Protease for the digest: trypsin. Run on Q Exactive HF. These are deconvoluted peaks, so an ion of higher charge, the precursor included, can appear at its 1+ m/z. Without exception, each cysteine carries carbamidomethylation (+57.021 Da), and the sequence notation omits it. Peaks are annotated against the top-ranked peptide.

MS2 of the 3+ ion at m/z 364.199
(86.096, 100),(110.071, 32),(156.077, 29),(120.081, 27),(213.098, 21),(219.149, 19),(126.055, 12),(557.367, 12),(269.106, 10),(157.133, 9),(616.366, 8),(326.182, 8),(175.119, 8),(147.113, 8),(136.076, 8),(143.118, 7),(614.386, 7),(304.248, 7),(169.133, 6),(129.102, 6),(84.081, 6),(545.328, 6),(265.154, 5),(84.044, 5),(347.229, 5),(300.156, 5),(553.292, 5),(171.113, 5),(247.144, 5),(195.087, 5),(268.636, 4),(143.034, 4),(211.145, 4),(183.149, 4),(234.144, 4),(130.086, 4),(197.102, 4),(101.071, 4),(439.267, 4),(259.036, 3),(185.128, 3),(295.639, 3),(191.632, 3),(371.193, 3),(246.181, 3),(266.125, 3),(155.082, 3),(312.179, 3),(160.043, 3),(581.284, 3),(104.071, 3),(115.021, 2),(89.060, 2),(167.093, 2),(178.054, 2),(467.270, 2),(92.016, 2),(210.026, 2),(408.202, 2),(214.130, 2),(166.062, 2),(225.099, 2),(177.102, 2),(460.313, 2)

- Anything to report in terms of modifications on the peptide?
  No modification to report.

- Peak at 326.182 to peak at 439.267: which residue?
  Between the peaks lies a gap of 113.085, matching leucine or isoleucine (L/I), for which the residue mass is 113.084.

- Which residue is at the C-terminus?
  H, that is, histidine.

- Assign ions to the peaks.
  {"Imm-Q-NH3": 84.044, "Imm-L/I": 86.096, "Imm-Q": 101.071, "Imm-H": 110.071, "y1": 156.077, "y2-H2O": 195.087, "y2": 213.098, "y3": 326.182, "internal-HQAA": 408.202, "y4": 439.267, "a5": 553.292, "b5": 581.284}

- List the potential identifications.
  LMHQAALLGH
Confidence: 0.98